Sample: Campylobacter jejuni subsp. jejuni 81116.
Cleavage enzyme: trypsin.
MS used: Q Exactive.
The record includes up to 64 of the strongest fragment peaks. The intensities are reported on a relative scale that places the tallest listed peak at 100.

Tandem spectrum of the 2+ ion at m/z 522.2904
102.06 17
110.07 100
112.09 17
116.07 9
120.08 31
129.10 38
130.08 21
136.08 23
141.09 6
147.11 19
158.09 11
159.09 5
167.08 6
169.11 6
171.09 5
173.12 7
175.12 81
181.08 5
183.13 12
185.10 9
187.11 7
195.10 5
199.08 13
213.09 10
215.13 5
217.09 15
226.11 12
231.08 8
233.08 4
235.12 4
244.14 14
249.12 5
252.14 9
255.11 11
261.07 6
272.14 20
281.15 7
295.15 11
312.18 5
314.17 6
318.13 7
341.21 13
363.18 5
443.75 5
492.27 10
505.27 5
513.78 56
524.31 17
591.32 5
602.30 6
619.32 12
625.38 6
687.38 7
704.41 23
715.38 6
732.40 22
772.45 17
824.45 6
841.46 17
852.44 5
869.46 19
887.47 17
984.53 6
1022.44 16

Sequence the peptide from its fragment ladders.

Precursor record: m/z 522.2904 | charge 2+ | neutral mass 1042.566 Da.

Take water plus a proton (19.018) as the start and read the y series from the C-terminus:
y1 175.12: +156.10 = R
y2 312.18: +137.06 = H
y 625.38: +313.20 = an open gap
y 772.45: +147.07 = F
y 887.47: +115.02 = D
The gap from the last y ion to the whole peptide (MH+) is 156.10, which corresponds to R

b series, read from the N-terminus, beginning at a proton (1.007):
b2 272.14: +271.13 = perhaps D + R (order unknown)
b 619.32: +347.18 = an open gap
b 732.40: +113.08 = L/I
b 869.46: +137.06 = H
Remainder from the last b ion to MH+ minus water: 156.10 = R

b 619.32 plus y 625.38 differs from the neutral mass plus two protons by 200.12 = perhaps L/I + S, or T + V (order unknown)

Reading, N- to C-terminus: RDF<200.12>LHR (unresolved stretches are given as masses). L stands for leucine or isoleucine, which have the same mass.

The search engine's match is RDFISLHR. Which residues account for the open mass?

200.12: IS, 200.116 by calculation
The whole peptide comes to 1042.567 Da, against 1042.566 measured.

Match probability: 0.99
Annotation:
immonium H	110.07
immonium R-17	112.09
immonium F	120.08
y1-17	158.09
y1	175.12
a2	244.14
b2-17	255.11
b2	272.14
y2-17	295.15
y2	312.18
precursor-17^2	513.78
a5	591.32
b5-17	602.30
b5	619.32
y5	625.38
a6	704.41
b6-17	715.38
b6	732.40
y6	772.45
b7-17	852.44
b7	869.46
y7	887.47